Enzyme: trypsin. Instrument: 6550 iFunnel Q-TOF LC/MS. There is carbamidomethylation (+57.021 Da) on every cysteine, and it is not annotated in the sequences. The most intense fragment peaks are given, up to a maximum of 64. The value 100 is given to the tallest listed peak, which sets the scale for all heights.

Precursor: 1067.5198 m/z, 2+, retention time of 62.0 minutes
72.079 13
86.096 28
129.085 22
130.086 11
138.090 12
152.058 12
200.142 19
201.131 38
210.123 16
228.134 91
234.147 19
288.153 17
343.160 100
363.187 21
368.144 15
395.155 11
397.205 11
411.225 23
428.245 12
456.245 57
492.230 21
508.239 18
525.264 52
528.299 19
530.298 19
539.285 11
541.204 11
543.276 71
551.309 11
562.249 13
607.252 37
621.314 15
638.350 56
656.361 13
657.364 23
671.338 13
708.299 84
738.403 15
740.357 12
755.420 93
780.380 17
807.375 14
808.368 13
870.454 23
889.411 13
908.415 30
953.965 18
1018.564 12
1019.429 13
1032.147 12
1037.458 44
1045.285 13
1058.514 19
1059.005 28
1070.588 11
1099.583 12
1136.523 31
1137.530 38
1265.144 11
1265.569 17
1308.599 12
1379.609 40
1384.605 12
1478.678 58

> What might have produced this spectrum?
{"NLDLSIVDQVETVTDEESK": 0.99}

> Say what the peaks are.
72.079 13 V immonium
86.096 28 L/I immonium
129.085 22 n/a
130.086 11 y(1)-NH3+
138.090 12 n/a
152.058 12 n/a
200.142 19 a(2)+
201.131 38 n/a
210.123 16 b(2)-H2O+
228.134 91 b(2)+
234.147 19 y(2)+
288.153 17 n/a
343.160 100 b(3)+
363.187 21 y(3)+
368.144 15 n/a
395.155 11 n/a
397.205 11 n/a
411.225 23 n/a
428.245 12 n/a
456.245 57 b(4)+
492.230 21 y(4)+
508.239 18 n/a
525.264 52 b(5)-H2O+
528.299 19 n/a
530.298 19 n/a
539.285 11 n/a
541.204 11 n/a
543.276 71 b(5)+
551.309 11 n/a
562.249 13 n/a
607.252 37 y(5)+
621.314 15 n/a
638.350 56 b(6)-H2O+
656.361 13 b(6)+
657.364 23 n/a
671.338 13 n/a
708.299 84 y(6)+
738.403 15 b(7)-NH3+
740.357 12 n/a
755.420 93 b(7)+
780.380 17 n/a
807.375 14 y(7)+
808.368 13 n/a
870.454 23 b(8)+
889.411 13 n/a
908.415 30 y(8)+
953.965 18 y(17)++
1018.564 12 n/a
1019.429 13 n/a
1032.147 12 n/a
1037.458 44 y(9)+
1045.285 13 n/a
1058.514 19 prec-H2O++
1059.005 28 prec-NH3++
1070.588 11 n/a
1099.583 12 n/a
1136.523 31 y(10)+
1137.530 38 y(10)+ M+1
1265.144 11 n/a
1265.569 17 n/a
1308.599 12 n/a
1379.609 40 y(12)+
1384.605 12 n/a
1478.678 58 y(13)+

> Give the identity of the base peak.
m/z 343.160 = b(3)+; the first 3 residues (NLD), charge 1+.

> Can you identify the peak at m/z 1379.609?
The peak at m/z 1379.609 is assigned to y(12)+, which represents the last 12 residues (DQVETVTDEESK), charge 1+.